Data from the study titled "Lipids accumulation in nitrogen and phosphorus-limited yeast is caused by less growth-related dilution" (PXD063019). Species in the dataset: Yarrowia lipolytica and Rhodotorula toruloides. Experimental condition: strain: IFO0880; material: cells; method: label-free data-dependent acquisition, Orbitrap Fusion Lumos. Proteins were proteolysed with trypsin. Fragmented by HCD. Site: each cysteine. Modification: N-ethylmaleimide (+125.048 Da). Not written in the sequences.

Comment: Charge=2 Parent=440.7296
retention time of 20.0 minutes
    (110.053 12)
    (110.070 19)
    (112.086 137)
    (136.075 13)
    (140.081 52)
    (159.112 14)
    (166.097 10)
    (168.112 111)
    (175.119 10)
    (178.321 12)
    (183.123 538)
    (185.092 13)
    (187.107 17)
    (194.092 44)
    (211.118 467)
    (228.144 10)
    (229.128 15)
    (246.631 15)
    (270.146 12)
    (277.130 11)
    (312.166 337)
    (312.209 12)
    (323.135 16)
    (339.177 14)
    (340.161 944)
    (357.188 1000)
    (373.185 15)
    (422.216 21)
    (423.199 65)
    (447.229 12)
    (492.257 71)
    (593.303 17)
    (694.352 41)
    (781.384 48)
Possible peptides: {"VSTTPYGR": 0.90}
Modified residues: none | Calculated mass: 879.4450 Da | Explained intensity: 10% | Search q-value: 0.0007 | From protein: FGENESH: predicted gene_15.96 protein (FGENESH: predicted gene_15.96, A0A0K3CMR6) | Protein's organism: Rhodotorula toruloides
Matched peaks: 112.086: Imm-R-NH3, 492.257: y4, 781.384: y7, 694.352: y6, 187.107: b2, 593.303: y5, 246.631: y4²⁺, 159.112: a2, 136.075: Imm-Y, 270.146: b3-H2O, 175.119: y1